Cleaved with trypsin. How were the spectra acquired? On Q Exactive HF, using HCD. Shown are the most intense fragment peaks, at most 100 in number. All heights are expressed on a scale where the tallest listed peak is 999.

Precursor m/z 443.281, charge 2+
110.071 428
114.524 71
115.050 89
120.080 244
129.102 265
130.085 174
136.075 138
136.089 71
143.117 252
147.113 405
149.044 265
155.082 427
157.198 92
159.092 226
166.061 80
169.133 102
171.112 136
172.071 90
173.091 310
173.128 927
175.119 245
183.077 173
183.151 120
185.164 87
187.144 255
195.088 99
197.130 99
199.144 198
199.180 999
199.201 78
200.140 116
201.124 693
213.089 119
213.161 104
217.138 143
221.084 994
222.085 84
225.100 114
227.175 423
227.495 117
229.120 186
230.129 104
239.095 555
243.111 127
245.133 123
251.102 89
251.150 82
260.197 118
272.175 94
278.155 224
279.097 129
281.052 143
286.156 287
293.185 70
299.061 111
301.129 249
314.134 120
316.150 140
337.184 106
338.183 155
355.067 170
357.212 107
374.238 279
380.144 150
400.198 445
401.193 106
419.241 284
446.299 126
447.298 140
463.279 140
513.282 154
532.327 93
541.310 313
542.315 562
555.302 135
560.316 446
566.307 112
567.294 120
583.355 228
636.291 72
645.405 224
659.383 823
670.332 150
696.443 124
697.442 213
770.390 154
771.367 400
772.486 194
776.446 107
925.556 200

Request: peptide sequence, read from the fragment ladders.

The neutral mass calculated from the precursor m/z 443.281 and charge 2+ is 884.547 Da.

Series: y; read from: C-terminus; start: water plus a proton (19.018):
y1 147.113: +128.095 = K
y2 260.197: +113.084 = L/I
y3 374.238: +114.041 = N
y4 560.316: +186.078 = W
y5 659.383: +99.067 = V
y6 772.486: +113.103 = L/I
Delta (MH+ - last y): 113.07 = L/I

Result: LLVWNIK, 884.548 Da (calculated). The masses do not tell L from I, so that choice is not read from the ladders.

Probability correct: 99%
Annotation:
y1 +K: 147.113
y2 +I: 260.197
y3 +N: 374.238
y4 +W: 560.316
y5 +V: 659.383
y6 +L: 772.486
b2 +LL: 227.175
y1-H2O: 129.102
y1-NH3: 130.085
y3-NH3: 357.212
a2: 199.180
internal VWN: 400.198
internal LVWN: 513.282
imm. W: 159.092